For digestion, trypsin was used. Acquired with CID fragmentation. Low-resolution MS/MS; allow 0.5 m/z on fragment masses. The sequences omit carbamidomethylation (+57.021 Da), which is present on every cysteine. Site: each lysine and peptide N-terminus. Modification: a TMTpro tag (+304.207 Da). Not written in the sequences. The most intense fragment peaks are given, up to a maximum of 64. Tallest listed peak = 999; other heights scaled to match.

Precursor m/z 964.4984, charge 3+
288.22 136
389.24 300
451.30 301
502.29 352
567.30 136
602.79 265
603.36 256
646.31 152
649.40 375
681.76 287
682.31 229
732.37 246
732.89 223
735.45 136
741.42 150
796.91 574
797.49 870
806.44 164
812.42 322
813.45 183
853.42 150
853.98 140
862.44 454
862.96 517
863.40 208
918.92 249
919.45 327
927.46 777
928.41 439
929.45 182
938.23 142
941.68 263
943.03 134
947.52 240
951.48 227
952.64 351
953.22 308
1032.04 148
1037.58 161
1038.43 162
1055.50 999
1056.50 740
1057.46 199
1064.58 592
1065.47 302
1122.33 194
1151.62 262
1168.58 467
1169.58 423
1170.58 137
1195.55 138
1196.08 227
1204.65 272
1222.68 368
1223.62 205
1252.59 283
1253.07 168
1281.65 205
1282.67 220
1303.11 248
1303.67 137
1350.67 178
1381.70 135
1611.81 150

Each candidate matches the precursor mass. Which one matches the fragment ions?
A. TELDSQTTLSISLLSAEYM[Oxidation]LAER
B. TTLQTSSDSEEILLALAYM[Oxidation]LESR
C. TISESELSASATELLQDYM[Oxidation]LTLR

C, that is, TISESELSASATELLQDYM[Oxidation]LTLR. Matched ions (b and y): 3 for A, 0 for B and 14 for C.

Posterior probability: 99%
Peak identities:
288.22	y2
389.24	y3
502.29	y4
649.40	y5
732.37	b12-H2O(2+)
735.45	b4
741.42	b12(2+)
796.91	b13-H2O(2+)
812.42	y6
813.45	y6 M+1
853.42	b14-H2O(2+)
862.44	b14(2+)
919.45	b15(2+)
927.46	y7
928.41	y7 M+1
951.48	b6
1037.58	y8-H2O
1038.43	y8-NH3
1055.50	y8
1056.50	y8 M+1
1064.58	b7
1065.47	b7 M+1
1122.33	b18(2+)
1151.62	b8
1168.58	y9
1169.58	y9 M+1
1196.08	b19(2+)
1204.65	b9-H2O
1222.68	b9
1223.62	b9 M+1
1252.59	b20(2+)
1281.65	y10
1303.11	b21(2+)